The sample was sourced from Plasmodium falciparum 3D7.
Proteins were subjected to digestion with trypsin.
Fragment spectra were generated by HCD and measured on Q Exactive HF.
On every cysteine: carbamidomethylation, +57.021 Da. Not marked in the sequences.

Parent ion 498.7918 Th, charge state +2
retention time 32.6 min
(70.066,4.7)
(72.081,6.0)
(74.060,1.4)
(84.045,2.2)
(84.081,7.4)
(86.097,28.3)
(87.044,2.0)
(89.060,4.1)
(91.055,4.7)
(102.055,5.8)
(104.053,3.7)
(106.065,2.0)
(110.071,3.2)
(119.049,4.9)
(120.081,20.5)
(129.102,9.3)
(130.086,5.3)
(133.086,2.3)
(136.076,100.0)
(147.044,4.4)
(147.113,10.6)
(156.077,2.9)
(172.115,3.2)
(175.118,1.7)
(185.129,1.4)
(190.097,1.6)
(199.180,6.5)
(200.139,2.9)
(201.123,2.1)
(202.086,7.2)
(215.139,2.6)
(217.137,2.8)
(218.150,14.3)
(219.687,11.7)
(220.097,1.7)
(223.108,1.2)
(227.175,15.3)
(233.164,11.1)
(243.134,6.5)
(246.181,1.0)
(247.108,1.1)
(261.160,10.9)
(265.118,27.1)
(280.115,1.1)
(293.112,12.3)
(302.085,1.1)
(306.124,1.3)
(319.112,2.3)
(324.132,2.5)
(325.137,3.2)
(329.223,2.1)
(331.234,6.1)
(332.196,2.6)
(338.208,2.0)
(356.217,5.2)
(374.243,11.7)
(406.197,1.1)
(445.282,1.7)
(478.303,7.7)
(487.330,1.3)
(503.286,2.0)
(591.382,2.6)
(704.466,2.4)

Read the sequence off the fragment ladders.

For the precursor at m/z 498.7918 in charge state 2+, the neutral mass is 995.569 Da.

y series | from C-terminus | start H2O + H+ (19.018):
y1 147.113: +128.095 = K
y2 218.150: +71.037 = A
y3 331.234: +113.084 = L/I
y4 478.303: +147.069 = F
y5 591.382: +113.079 = L/I
y6 704.466: +113.084 = L/I
Delta (MH+ - last y): 292.11 = a gap (could be E + Y, in either order)

The b series is read from the N-terminus and starts from a proton (1.007):
b2 293.112: +292.105 = a gap (could be E + Y, in either order)
b3 406.197: +113.085 = L/I

Sequence with mass gaps: {292.105}LLFLAK. Mass does not tell L from I, so L stands for either.

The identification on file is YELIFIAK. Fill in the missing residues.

292.105 = YE (calculated 292.106)
Calculated mass 995.569 Da; observed 995.569 Da.

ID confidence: 0.99
Identified fragments: 136.08 immonium Y; 86.10 immonium L/I; 265.12 a2; 120.08 immonium F; 227.18 internal LI; 218.15 y2; 293.11 b2; 374.24 internal LIF; 233.16 internal IF-CO; 261.16 internal IF; 147.11 y1; 129.10 y1-H2O; 478.30 y4; 84.08 immonium K-NH3; 199.18 internal LI-CO; 243.13 internal EL; 331.23 y3; 102.06 immonium E; 130.09 y1-NH3; 356.22 internal ELI; 200.14 y2-H2O; 591.38 y5; 215.14 internal EL-CO; 332.20 internal FIA; 704.47 y6; 84.05 immonium E-H2O; 201.12 y2-NH3; 503.29 internal ELIF; 338.21 internal ELI-H2O; 445.28 internal IFIA; 185.13 internal IA; 487.33 internal LIFI; 406.20 b3